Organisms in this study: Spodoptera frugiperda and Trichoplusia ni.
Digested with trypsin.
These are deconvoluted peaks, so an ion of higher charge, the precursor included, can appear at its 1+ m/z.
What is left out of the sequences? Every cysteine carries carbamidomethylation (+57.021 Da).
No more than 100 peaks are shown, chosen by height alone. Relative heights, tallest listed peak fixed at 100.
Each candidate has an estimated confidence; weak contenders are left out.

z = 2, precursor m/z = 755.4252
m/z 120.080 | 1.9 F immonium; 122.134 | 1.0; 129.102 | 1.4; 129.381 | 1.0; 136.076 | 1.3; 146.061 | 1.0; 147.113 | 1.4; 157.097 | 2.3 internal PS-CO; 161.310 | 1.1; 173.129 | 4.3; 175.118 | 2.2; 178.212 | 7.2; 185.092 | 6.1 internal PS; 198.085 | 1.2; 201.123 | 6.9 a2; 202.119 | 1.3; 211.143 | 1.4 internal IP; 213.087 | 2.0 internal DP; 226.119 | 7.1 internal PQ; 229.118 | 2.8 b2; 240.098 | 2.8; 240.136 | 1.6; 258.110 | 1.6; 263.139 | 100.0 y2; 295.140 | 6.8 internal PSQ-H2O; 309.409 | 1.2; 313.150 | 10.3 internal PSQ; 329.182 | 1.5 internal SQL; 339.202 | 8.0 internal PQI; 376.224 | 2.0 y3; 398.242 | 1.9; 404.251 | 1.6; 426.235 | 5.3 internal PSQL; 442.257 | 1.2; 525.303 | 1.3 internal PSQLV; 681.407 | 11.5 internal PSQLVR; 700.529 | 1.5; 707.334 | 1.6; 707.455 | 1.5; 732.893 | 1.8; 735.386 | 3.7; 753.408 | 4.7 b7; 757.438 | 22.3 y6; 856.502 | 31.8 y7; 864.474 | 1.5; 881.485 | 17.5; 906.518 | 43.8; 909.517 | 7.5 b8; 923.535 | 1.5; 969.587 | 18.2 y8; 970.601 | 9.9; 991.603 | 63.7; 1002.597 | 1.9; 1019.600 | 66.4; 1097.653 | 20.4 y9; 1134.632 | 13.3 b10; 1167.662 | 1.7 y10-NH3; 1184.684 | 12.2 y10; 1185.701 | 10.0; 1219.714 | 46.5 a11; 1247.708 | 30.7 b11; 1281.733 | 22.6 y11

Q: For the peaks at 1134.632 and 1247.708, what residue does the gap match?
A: The residue matching the gap of 113.076 is leucine or isoleucine (L/I), residue mass 113.084.

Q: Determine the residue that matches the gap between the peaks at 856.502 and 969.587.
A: Measured gap 113.085 versus residue mass 113.084: a match to leucine or isoleucine (L/I).

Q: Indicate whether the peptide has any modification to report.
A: The answer is no.

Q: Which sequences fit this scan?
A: LDPSQLVRPQIPF
ID confidence: secure, 99%

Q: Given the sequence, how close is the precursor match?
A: That is an error of +0.5 ppm, since the calculated m/z is 755.4248.

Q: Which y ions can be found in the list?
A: y2, y3, y6, y7, y8, y9, y10 and y11.

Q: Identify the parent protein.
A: Ubiquitin carboxyl-terminal hydrolase (LOC113501723, A0A7E5WEZ2, Trichoplusia ni), residues 507 to 519.

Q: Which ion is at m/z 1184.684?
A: At m/z 1184.684: y10, corresponding to the last 10 residues (SQLVRPQIPF), charge 1+.